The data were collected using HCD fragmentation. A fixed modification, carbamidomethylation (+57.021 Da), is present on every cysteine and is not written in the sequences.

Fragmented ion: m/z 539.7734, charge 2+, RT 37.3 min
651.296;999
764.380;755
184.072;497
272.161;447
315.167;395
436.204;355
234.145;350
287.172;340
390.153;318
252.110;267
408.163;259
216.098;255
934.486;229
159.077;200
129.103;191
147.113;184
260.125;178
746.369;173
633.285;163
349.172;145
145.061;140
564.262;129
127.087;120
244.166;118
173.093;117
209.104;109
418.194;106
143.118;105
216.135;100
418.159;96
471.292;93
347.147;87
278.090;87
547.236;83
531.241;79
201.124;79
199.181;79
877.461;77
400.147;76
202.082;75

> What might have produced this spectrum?
- (carb)-TGLLSQSDSK | 0.99

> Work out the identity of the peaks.
129.10 = y_1-H2O | 145.06 = b_1 | 147.11 = y_1 | 184.07 = b_2-H2O | 201.12 = internal LS | 202.08 = b_2 | 216.10 = internal SQ | 216.14 = y_2-H2O | 234.15 = y_2 | 287.17 = a_3 | 315.17 = b_3 | 349.17 = y_3 | 418.16 = internal SQSD | 418.19 = y_4-H2O | 436.20 = y_4 | 547.24 = y_5-NH3 | 564.26 = y_5 | 633.29 = y_6-H2O | 651.30 = y_6 | 746.37 = y_7-H2O | 764.38 = y_7 | 877.46 = y_8 | 934.49 = y_9